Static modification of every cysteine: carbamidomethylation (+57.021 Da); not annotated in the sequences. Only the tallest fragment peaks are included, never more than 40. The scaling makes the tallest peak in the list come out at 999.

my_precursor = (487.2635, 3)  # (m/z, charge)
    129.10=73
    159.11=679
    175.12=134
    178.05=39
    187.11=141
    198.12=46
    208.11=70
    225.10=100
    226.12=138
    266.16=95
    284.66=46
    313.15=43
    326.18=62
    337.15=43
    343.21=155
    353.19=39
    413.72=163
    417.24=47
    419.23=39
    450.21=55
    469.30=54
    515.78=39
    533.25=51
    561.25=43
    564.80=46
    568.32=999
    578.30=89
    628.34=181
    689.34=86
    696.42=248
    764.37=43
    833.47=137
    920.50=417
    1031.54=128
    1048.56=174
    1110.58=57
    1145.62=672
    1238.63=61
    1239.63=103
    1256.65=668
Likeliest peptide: SVQPQSHKPQPAR
Certainty: 0.99
Other candidates: nothing close
Modified residues: none
Monoisotopic mass: 1458.7692 Da
Precursor error: -0.3 ppm
Share of listed intensity explained: 86%
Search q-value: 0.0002
Protein: La-related protein 1 (Larp1, Q6ZQ58)
Protein positions: 159-171
Species: Mus musculus
Neutral mass: 1458.769 Da
Annotated peaks:
a2 159.11
y1 175.12
b2 187.11
int(QP-CO) 198.12
int(SH) 225.10
int(QP) 226.12
int(HK) 266.16
y5++ 284.66
int(PQS) 313.15
y3-NH3 326.18
y3 343.21
int(SHK) 353.19
y7++ 417.24
int(PQSH) 450.21
y9-H2O++ 515.78
y10-NH3++ 564.80
y5 568.32
int(PQSHK) 578.30
y11-H2O++ 628.34
y6 696.42
b7 764.37
y7 833.47
y8 920.50
y9-NH3 1031.54
y9 1048.56
y10 1145.62
y11-NH3 1256.65

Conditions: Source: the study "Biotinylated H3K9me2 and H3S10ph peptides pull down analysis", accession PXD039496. The analysed material came from Mus musculus. The sample: strain: EGFP-SSC cell line; material: spermatogonial stem cell lysate; treatment: H3K9me2 peptide bait; time: 48 h differentiation co-culture; extract: biotin-streptavidin peptide pull-down, on-bead digest. Proteins were subjected to digestion with trypsin. What were the spectra measured on? Orbitrap Fusion Lumos. Fragment m/z values are singly charged equivalents where a charge could be assigned, and as recorded otherwise.